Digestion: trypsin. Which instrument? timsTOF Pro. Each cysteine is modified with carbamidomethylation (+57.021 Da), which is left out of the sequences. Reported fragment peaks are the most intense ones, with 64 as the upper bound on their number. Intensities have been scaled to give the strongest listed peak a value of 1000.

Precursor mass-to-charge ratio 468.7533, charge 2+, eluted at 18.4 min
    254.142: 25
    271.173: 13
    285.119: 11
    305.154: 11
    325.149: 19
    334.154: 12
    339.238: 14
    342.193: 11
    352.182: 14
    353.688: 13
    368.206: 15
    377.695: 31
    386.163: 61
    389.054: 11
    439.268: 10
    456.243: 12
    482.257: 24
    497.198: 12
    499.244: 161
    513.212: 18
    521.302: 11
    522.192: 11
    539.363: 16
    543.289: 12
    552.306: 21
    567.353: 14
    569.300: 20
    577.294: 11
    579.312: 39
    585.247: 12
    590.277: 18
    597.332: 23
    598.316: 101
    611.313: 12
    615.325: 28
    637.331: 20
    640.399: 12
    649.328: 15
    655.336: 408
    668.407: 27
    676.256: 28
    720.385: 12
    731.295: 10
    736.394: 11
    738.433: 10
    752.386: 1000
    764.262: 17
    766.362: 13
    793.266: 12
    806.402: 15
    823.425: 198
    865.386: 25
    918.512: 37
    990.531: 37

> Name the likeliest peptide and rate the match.
IAPGVLTEH
Reliability: secure

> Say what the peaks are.
285.119: y2; 386.163: y3; 499.244: y4; 598.316: y5; 637.331: y6-H2O; 655.336: y6; 752.386: y7; 823.425: y8

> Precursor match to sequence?
The calculated value is m/z 468.7611, and the resulting error is -16.6 ppm.

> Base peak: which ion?
Assignment for m/z 752.386: y7, i.e. the last 7 residues (PGVLTEH), charge 1+.